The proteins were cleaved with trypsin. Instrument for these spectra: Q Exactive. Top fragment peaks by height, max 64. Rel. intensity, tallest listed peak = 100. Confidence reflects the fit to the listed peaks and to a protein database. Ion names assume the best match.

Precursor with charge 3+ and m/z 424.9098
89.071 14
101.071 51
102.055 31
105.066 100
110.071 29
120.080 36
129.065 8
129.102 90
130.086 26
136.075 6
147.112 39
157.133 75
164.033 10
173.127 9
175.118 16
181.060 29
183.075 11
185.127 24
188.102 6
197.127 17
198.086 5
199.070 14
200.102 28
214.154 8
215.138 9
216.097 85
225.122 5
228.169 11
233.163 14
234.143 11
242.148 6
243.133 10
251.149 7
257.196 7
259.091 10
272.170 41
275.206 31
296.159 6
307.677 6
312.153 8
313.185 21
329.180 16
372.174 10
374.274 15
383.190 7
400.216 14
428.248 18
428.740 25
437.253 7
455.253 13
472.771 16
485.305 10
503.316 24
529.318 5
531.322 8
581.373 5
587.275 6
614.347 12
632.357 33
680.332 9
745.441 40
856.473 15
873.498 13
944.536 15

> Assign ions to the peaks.
y1: 147.112
y2: 275.206
y3: 374.274
y4: 503.316
y5: 632.357
y6: 745.441
y7: 873.498
y7(2+): 437.253
y8: 944.536
y8(2+): 472.771
y9(2+): 529.318
b2: 216.097
b3: 329.180
b4: 400.216
y1-H2O: 129.102
y1-NH3: 130.086
y2-H2O: 257.196
y4-H2O: 485.305
y5-H2O: 614.347
y5-H2O(2+): 307.677
y7-NH3: 856.473
y7-H2O(2+): 428.248
y7-NH3(2+): 428.740
b2-H2O: 198.086
b2-NH3: 199.070
b3-NH3: 312.153
b4-NH3: 383.190
a2: 188.102
internal QLA: 313.185
internal LEE: 372.174
Q immonium: 101.071
E immonium: 102.055

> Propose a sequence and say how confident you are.
SQLAQLEEVKK - 0.99

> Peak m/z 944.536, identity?
m/z 944.536, ion y8, the last 8 residues (AQLEEVKK), charge 1+.

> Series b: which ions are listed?
b2, b3 and b4.

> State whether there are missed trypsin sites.
The sequence shows 1: after K10.